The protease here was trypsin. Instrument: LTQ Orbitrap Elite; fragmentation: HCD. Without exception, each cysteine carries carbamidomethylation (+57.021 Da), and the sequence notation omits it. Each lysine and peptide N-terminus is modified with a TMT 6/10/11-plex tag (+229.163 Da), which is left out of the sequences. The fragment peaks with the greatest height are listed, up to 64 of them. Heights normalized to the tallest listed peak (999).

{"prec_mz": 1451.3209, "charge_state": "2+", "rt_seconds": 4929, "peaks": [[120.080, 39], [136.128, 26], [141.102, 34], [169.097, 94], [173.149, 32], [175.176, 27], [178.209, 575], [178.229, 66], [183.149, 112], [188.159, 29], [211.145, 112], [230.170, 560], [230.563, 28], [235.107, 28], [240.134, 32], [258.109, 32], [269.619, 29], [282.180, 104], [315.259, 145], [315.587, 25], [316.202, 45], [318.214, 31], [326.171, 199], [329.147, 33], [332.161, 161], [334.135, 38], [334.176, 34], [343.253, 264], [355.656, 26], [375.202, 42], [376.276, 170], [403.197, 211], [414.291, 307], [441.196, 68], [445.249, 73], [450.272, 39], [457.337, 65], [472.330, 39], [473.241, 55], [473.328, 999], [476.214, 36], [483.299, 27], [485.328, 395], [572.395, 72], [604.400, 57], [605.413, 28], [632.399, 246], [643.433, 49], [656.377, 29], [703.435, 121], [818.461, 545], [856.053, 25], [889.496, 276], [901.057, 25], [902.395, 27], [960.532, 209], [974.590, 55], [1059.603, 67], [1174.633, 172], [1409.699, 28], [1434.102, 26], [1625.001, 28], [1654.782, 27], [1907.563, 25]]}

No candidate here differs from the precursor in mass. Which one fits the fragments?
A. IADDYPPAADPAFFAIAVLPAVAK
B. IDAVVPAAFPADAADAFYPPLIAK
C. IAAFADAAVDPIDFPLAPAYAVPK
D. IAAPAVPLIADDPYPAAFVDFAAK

The answer is C. The matched b and y ions number 3 for A, 2 for B, 15 for C and 4 for D.

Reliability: 90%
Peak annotations: {"y1": 376.276, "y2": 473.328, "y3": 572.395, "y4": 643.433, "y7": 974.590, "b1": 343.253, "b2": 414.291, "b3": 485.328, "b4": 632.399, "b5": 703.435, "b6": 818.461, "b7": 889.496, "b8": 960.532, "b9": 1059.603, "b10": 1174.633, "a1": 315.259, "a3": 457.337, "a4": 604.400, "int AP-CO": 141.102, "int AP": 169.097, "int PI-CO": 183.149, "int PI": 211.145, "int AY": 235.107, "int APA": 240.134, "int ADA": 258.109, "int PLA": 282.180, "int DPI": 326.171, "int ADAA": 329.147, "int PAY": 332.161, "int YAV": 334.176, "int APAY": 403.197, "int DPID": 441.196, "int PLAPA": 450.272, "int PIDF": 473.241, "imm F": 120.080, "tag ion": 230.170}